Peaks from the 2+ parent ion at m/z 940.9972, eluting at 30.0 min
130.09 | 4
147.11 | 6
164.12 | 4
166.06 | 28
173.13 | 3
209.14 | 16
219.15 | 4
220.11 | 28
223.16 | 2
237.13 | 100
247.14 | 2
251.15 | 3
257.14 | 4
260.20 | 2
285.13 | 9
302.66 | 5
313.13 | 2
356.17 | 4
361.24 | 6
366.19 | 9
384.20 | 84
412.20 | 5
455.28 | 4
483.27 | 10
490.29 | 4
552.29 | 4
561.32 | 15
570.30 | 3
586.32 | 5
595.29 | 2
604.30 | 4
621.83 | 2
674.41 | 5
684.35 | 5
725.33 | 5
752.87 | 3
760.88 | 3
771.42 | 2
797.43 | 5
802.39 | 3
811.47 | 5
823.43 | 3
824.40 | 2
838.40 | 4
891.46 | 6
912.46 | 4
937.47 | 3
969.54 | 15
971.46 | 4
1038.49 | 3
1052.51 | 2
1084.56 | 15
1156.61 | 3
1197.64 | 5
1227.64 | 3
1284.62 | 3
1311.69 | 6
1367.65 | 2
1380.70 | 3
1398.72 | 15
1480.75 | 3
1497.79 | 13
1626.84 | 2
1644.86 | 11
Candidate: VHFVSNIDGTHIAETLK, probability 0.99
Modified residues: none; Calculated mass: 1879.9792 Da; Matched intensity: 77%; Bond coverage: 15 of 16; From protein: Glucose-6-phosphate isomerase (PGI, A7LKP5)
Identified fragments:
147.11,y1 +K
260.20,y2 +L
361.24,y3 +T
490.29,y4 +E
561.32,y5 +A
674.41,y6 +I
811.47,y7 +H
969.54,y9 +GT
1084.56,y10 +D
1197.64,y11 +I
1311.69,y12 +N
1398.72,y13 +S
1497.79,y14 +V
1644.86,y15 +F
891.46,y16 2+ +H
237.13,b2 +VH
384.20,b3 +F
483.27,b4 +V
570.30,b5 +S
684.35,b6 +N
797.43,b7 +I
912.46,b8 +D
604.30,b11 2+ +GTH
760.88,b14 2+ +IAE
130.09,y1-NH3
1380.70,y13-H2O
1480.75,y14-NH3
1626.84,y15-H2O
366.19,b3-H2O
552.29,b5-H2O
1052.51,b10-H2O
595.29,b11-H2O 2+
802.39,b15-H2O 2+
209.14,a2
455.28,a4
219.15,FV-CO internal
223.16,HI-CO internal
247.14,FV internal
251.15,HI internal
257.14,HF-CO internal
285.13,HF internal

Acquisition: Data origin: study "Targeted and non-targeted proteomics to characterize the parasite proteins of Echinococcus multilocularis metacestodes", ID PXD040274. In terms of species, the sample is from Echinococcus multilocularis. Recorded for this sample: material: metacestode vesicle tissue; method: nanoLC C18, Q Exactive, data-dependent label-free. The peptides result from digestion with trypsin. Fragmentation: HCD.